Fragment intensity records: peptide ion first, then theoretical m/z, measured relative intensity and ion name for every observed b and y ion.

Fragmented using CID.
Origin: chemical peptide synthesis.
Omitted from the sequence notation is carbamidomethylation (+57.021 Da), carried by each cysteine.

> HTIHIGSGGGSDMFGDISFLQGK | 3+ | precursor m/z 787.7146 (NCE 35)
- (239.114; 3) = b2
- (245.132; 5) = b4++
- (330.185; 5) = b6++
- (332.193; 8) = y3
- (340.192; 3) = y6++
- (352.198; 4) = b3
- (373.701; 3) = b7++
- (402.212; 7) = b8++
- (430.722; 4) = b9++
- (445.277; 18) = y4
- (454.248; 2) = y8++
- (459.233; 3) = b10++
- (489.257; 10) = b4
- (502.749; 8) = b11++
- (556.293; 20) = y10++
- (560.263; 80) = b12++
- (592.345; 28) = y5
- (602.341; 22) = b5
- (625.783; 94) = b13++
- (659.362; 18) = b6
- (679.326; 80) = y12++
- (679.377; 80) = y6
- (699.317; 96) = b14++
- (722.842; 22) = y13++
- (727.828; 36) = b15++
- (746.394; 26) = b7
- (751.353; 27) = y14++
- (779.864; 17) = y15++
- (792.461; 14) = y7
- (803.416; 4) = b8
- (808.375; 6) = y16++
- (841.883; 43) = b17++
- (851.891; 7) = y17++
- (860.437; 22) = b9
- (880.401; 16) = y18++
- (885.399; 41) = b18++
- (907.488; 30) = y8
- (917.459; 19) = b10
- (936.943; 64) = y19++
- (958.933; 15) = b19++
- (964.510; 100) = y9
- (1004.491; 9) = b11
- (1005.473; 17) = y20++
- (1015.475; 64) = b20++
- (1079.505; 77) = b21++
- (1108.016; 14) = b22++
- (1111.578; 61) = y10
- (1112.539; 43) = y22++
- (1119.518; 20) = b12
- (1242.619; 16) = y11
- (1250.558; 14) = b13
- (1357.646; 6) = y12
- (1397.627; 2) = b14
- (1444.678; 2) = y13
- (1454.648; 1) = b15
- (1501.699; 2) = y14
- (1569.675; 3) = b16

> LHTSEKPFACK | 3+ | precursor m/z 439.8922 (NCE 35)
- (126.079; 1) = b2++
- (147.113; 1) = y1
- (251.150; 33) = b2
- (263.128; 1) = y4++
- (284.640; 1) = b5++
- (307.143; 1) = y2
- (311.655; 40) = y5++
- (348.687; 1) = b6++
- (352.198; 3) = b3
- (375.702; 3) = y6++
- (378.181; 4) = y3
- (440.223; 1) = y7++
- (470.748; 1) = b8++
- (483.739; 21) = y8++
- (506.267; 1) = b9++
- (525.249; 15) = y4
- (534.263; 100) = y9++
- (568.273; 7) = b5
- (586.282; 6) = b10++
- (602.793; 8) = y10++
- (622.302; 20) = y5
- (696.367; 5) = b6
- (750.397; 1) = y6
- (793.420; 1) = b7
- (879.439; 1) = y7
- (940.489; 1) = b8
- (966.471; 1) = y8
- (1011.526; 1) = b9
- (1067.519; 1) = y9

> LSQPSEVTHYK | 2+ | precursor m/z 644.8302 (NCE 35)
- (201.123; 1) = b2
- (310.176; 4) = y2
- (324.179; 1) = y5++
- (329.182; 3) = b3
- (426.235; 1) = b4
- (432.217; 1) = y7++
- (447.235; 3) = y3
- (480.743; 7) = y8++
- (490.246; 1) = b9++
- (513.267; 1) = b5
- (544.772; 10) = y9++
- (548.283; 8) = y4
- (571.777; 1) = b10++
- (588.288; 13) = y10++
- (647.351; 1) = y5
- (741.378; 2) = b7
- (776.394; 2) = y6
- (842.425; 1) = b8
- (863.426; 4) = y7
- (960.479; 100) = y8
- (979.484; 4) = b9
- (1088.537; 2) = y9
- (1142.548; 2) = b10
- (1175.569; 1) = y10